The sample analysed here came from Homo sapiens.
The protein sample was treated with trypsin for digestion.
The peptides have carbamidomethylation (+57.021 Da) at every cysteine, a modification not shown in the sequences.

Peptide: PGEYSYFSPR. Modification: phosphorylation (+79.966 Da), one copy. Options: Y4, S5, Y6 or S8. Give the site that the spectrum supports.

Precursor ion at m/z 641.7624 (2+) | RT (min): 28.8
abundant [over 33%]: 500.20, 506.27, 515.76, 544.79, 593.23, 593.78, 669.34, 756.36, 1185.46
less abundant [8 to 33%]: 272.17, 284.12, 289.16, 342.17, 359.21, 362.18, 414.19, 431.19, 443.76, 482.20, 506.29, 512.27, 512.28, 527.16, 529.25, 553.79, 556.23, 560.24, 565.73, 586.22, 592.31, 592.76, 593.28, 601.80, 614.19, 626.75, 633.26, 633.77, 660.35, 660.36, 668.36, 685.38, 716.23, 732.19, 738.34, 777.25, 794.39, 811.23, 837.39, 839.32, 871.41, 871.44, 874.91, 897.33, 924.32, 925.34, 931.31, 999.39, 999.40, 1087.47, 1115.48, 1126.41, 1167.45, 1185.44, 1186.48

Checked against b4 at 527.16 and y6 at 756.36: Y4 fits, no fit for S5. It is Y4, and not Y6, that fits b5 at 614.19, y5 at 669.34 and y6 at 756.36. y4 at 506.27, y5 at 669.34 and y6 at 756.36 can be matched with the modification on Y4, but not with it on S8. Position of the modification: Y4. Written out: PGEY[Phospho]SYFSPR.

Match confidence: 99%
Annotation: 272.17 = y2, 506.27 = y4, 669.34 = y5, 756.36 = y6, 999.40 = y7, 500.20 = y7++, 1185.46 = y9, 593.23 = y9++, 284.12 = b3, 527.16 = b4, 614.19 = b5, 777.25 = b6, 924.32 = b7, 738.34 = y6-H2O, 1167.45 = y9-H2O, 592.76 = p-H3PO4++, 633.26 = p-NH3++